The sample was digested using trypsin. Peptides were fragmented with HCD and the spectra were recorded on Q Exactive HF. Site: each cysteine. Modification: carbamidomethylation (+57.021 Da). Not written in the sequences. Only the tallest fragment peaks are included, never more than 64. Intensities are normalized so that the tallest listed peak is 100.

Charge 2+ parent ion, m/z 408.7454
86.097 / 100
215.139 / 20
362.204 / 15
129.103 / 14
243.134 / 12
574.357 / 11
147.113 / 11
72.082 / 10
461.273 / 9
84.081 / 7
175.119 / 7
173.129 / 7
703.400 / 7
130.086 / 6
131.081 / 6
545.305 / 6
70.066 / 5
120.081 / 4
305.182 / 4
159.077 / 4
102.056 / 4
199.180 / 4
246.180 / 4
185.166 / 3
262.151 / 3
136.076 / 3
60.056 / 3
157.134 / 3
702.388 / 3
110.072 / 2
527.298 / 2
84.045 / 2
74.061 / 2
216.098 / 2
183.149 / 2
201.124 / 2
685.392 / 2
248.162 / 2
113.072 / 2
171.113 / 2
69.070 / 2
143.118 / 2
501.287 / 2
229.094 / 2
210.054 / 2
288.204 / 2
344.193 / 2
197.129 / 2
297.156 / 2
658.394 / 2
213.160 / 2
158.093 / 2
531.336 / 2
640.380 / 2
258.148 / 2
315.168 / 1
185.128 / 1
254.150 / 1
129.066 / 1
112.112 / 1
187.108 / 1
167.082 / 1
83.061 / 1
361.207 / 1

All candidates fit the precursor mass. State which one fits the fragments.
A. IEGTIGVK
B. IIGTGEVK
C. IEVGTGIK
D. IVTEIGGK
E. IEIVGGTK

E, i.e. IEIVGGTK. Matched b and y ions by option: 5 for A, 3 for B, 4 for C, 3 for D and 8 for E.

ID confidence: firm, 99%
Explained peaks: 72.08 is imm V; 74.06 is imm T; 84.05 is imm E-H2O; 84.08 is imm K-NH3; 86.10 is imm L/I; 102.06 is imm E; 129.10 is y1-H2O; 130.09 is y1-NH3; 131.08 is int(GT-CO); 147.11 is y1; 159.08 is int(GT); 185.17 is int(IV-CO); 213.16 is int(IV); 215.14 is a2; 216.10 is int(GGT); 243.13 is b2; 248.16 is y2; 305.18 is y3; 315.17 is int(VGGT); 344.19 is y4-H2O; 362.20 is y4; 461.27 is y5; 574.36 is y6; 685.39 is y7-H2O; 703.40 is y7